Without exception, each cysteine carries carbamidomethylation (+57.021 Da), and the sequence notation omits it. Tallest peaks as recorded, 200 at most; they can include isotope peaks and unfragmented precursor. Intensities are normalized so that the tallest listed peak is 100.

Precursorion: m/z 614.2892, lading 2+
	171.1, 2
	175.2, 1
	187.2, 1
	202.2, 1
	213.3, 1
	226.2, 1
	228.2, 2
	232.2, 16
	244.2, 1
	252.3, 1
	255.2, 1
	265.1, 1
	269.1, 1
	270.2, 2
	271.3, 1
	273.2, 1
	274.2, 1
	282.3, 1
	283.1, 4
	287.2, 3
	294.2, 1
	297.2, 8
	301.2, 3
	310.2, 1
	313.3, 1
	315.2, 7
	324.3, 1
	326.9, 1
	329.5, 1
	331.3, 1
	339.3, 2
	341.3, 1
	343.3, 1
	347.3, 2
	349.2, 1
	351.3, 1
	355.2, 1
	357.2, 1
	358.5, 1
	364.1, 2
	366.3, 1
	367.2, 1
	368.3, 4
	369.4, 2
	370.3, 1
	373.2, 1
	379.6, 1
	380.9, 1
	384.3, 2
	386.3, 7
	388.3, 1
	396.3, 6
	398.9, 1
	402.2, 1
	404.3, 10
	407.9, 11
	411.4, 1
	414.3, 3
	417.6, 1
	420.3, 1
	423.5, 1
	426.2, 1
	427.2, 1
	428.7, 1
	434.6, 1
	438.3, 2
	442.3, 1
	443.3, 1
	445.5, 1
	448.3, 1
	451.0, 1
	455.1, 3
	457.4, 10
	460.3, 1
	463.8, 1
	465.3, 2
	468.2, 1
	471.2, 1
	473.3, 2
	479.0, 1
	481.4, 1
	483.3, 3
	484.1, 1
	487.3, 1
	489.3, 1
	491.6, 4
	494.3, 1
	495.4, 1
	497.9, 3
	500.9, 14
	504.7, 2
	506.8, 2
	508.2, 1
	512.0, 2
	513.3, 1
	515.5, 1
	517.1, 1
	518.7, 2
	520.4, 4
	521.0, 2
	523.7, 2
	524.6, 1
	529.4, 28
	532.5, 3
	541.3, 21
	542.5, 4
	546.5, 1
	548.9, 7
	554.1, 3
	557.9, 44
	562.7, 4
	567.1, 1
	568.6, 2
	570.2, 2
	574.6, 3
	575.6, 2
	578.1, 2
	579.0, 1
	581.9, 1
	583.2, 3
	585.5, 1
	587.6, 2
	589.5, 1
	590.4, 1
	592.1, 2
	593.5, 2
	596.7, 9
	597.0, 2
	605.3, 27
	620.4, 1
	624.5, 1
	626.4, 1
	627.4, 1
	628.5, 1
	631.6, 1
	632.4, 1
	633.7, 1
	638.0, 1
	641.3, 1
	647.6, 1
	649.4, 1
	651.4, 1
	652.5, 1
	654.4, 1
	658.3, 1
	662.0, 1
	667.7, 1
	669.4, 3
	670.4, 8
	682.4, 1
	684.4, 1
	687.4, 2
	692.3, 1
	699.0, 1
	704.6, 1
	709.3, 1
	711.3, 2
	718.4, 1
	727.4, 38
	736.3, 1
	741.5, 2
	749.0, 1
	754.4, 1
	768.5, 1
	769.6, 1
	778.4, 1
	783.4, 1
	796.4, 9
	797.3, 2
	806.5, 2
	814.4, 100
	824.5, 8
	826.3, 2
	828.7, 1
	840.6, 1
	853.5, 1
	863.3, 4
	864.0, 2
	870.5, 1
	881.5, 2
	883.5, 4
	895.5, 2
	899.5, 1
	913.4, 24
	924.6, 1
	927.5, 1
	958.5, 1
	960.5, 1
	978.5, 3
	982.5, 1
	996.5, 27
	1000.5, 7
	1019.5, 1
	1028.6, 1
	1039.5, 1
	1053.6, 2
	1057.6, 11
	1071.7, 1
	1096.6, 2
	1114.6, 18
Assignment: LGGSVSGEHGDGR (99%)
Modifications: none
Chemical formula: C48H78N18O20
Share of listed intensity explained: 68%
Backbone bonds with an ion: 11 of 12
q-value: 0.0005
Observed mass: 1226.564 Da
Order not shown by the fragments: G12-R13
Peak assignments: 171.1 b2+, 228.2 b3+, 232.2 y2+, 287.2 a4+, 297.2 b4-H2O+, 315.2 b4+, 347.3 y3+, 396.3 b5-H2O+, 404.3 y4+, 407.9 y8++, 414.3 b5+, 457.4 y9++, 473.3 a6+, 483.3 b6-H2O+, 500.9 y10++, 529.4 y11++, 541.3 y5+, 542.5 y5+ M+1, 557.9 y12++, 605.3 precursor-H2O++, 669.4 b8-H2O+, 670.4 y6+, 687.4 b8+, 727.4 y7+, 796.4 y8-H2O+ or a9+, 814.4 y8+, 824.5 b9+, 913.4 y9+, 978.5 b11-H2O+, 996.5 b11+, 1000.5 y10+, 1057.6 y11+, 1114.6 y12+

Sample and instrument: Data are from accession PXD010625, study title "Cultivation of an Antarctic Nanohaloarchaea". Conditions of this sample: run type: fraction series; organism: Candidatus Nanohaloarchaeum antarcticus with Halorubrum lacusprofundi (enrichment co-culture); material: cells (whole cell protein extract); extract: SDS-PAGE gel slice, in-gel trypsin digest; fraction: gel slice 175-315 kDa. Enzyme used for proteolysis: trypsin. Instrument = Orbitrap Fusion Lumos. Low-resolution MS/MS; allow 0.5 m/z on fragment masses.